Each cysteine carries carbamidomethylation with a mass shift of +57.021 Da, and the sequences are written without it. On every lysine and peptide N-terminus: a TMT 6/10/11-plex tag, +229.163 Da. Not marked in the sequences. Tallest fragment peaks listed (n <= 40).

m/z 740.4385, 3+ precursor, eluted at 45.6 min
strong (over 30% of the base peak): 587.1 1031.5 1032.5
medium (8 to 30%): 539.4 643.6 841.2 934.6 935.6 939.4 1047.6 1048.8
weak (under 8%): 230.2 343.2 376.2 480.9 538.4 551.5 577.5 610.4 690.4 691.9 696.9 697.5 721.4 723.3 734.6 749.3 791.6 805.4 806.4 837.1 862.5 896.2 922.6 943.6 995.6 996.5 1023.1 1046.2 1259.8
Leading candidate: LSFLNRPDLPNLAYK (prob. 0.99)
Theoretical neutral mass: 2218.2880 Da; Mass error: +2.6 ppm; Bonds covered: 10 of 14; Taxon: Homo sapiens; Peptide ends: one end was not made by the enzyme
Peak assignments: b8^2 = 587.1 | y7 = 1047.6 | y14^2 = 939.4 | b9^2 = 643.6 | y6 = 934.6 | y2 = 539.4 | b13^2 = 841.2 | y6 M+1 = 935.6 | y3 = 610.4 | y1 = 376.2 | b14^2 = 922.6 | b6^2 = 480.9 | y4 = 723.3 | y9 = 1259.8 | b6-NH3 = 943.6 | b1 = 343.2 | b4 = 690.4 | b10^2 = 691.9

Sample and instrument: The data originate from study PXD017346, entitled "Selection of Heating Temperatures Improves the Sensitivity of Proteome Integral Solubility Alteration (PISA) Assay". This one is from Homo sapiens. Conditions of this sample: material: cell line lysate. Digestion enzyme: trypsin. Measured on Orbitrap Fusion (CID). The fragment scans are low resolution (about ±0.5 m/z).